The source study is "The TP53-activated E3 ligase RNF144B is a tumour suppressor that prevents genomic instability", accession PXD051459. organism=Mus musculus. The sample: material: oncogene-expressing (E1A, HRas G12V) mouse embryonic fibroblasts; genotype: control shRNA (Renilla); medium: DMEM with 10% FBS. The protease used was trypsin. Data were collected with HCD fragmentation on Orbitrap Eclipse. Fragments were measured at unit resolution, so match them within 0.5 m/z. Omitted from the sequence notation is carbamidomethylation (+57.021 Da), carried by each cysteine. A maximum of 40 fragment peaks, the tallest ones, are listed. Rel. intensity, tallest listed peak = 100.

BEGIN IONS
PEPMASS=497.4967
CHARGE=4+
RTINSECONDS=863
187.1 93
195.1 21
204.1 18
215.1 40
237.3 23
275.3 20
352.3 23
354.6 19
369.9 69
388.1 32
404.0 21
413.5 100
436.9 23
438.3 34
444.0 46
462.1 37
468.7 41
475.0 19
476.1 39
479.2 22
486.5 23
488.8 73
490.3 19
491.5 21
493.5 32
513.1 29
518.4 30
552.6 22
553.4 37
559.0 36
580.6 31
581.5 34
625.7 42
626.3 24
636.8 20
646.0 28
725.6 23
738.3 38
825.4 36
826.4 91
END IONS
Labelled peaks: 187.1: a2 | 204.1: y2 | 215.1: b2 | 275.3: y3 | 369.9: y7 2+ | 513.1: y5 or y15 3+ | 552.6: y10 2+ | 559.0: y16 3+ or b11-H2O 2+ | 580.6: y11 2+ | 625.7: b12 2+ | 725.6: y14 2+ | 738.3: y7
Leading candidate: TLVHSSSDGHIDPQHTAGK
Confidence: secure
PTMs: none
Molecular formula: C83H131N27O30
Calculated mass: 1985.9555 Da
Precursor mass error: +1.1 ppm
Intensity explained: 32%
Bonds covered: 7 of 18
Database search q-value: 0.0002
Observed mass: 1985.958 Da
Residues the ladder does not order: T1-L2, V3-S5, S6-D8, H10-D12, P13-T16, G18-K19